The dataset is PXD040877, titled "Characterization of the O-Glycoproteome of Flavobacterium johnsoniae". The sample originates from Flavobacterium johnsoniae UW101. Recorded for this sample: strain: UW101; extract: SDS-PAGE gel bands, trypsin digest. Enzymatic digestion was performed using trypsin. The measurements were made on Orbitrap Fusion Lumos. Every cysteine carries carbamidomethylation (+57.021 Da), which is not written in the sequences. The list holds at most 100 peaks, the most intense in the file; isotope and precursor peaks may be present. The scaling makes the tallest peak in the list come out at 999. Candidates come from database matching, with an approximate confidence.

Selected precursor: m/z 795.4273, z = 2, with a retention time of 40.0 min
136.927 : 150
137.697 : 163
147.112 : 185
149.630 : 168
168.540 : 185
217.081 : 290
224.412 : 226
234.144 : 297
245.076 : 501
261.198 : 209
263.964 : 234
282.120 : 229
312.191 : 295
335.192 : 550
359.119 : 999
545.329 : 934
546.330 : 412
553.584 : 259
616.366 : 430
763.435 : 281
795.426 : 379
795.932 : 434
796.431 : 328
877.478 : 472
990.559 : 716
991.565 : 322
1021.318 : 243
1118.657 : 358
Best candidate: DENLKINFAPLTSK - high
Elemental formula: C71H116N18O23
Theoretical neutral mass: 1588.8461 Da
Matched intensity: 80%
Source protein: DUF3078 domain-containing protein (Fjoh_1173, A5FKR4)
Location: 182-195
Protein's organism: Flavobacterium johnsoniae
Measured neutral mass: 1588.840 Da
Order taken from the database: D1-E2, P10-L11
Peak identities: 147.112 y1, 217.081 a2, 234.144 y2, 245.076 b2, 312.191 int PLT, 335.192 y3, 359.119 b3, 545.329 y5, 546.330 y5+i, 616.366 y6, 763.435 y7, 795.426 precursor²⁺, 795.932 precursor²⁺+i, 796.431 precursor²⁺+2i, 877.478 y8, 990.559 y9, 991.565 y9+i, 1118.657 y10